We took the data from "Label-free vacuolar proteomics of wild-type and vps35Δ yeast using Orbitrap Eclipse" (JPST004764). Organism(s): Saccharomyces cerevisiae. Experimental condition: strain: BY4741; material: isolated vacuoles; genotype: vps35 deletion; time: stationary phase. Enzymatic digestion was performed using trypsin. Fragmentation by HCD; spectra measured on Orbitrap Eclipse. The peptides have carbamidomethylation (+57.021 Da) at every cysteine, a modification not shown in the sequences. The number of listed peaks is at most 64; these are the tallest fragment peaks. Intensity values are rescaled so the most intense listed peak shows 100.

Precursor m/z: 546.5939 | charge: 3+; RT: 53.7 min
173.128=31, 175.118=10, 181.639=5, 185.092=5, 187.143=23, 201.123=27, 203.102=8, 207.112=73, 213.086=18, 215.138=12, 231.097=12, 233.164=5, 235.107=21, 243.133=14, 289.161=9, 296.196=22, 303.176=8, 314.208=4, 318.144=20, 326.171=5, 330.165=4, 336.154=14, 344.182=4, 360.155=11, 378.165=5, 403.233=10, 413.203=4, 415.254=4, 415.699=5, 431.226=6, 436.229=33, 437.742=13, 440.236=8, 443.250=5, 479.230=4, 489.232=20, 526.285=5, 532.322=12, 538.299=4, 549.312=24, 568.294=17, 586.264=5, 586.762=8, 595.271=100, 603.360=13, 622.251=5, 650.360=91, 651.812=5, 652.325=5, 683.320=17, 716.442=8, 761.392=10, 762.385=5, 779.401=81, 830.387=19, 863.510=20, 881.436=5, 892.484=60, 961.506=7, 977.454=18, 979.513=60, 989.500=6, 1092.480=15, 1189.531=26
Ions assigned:
* 175.12 = y1 +R
* 303.18 = y2 +Q
* 440.24 = y3 +H
* 568.29 = y4 +Q
* 683.32 = y5 +D
* 830.39 = y6 +F
* 415.70 = y6^2+
* 977.45 = y7 +F
* 489.23 = y7^2+
* 1092.48 = y8 +D
* 1189.53 = y9 +P
* 595.27 = y9^2+
* 651.81 = y10^2+ +I
* 235.11 = b2 +SF
* 336.15 = b3 +T
* 586.26 = y9-H2O^2+
* 586.76 = y9-NH3^2+
* 318.14 = b3-H2O
* 431.23 = b4-H2O
* 207.11 = a2
* 326.17 = int. IPD
* 360.16 = int. PDF
* 622.25 = int. PDFFD
Sequence: SFTIPDFFDQHQR (99%)
Mods: none | Elemental formula: C75H104N20O22 | Mass error: -2.2 ppm | Cleavages seen: 11 of 12 | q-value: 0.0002 | Organism: Saccharomyces cerevisiae | Observed mass: 1636.760 Da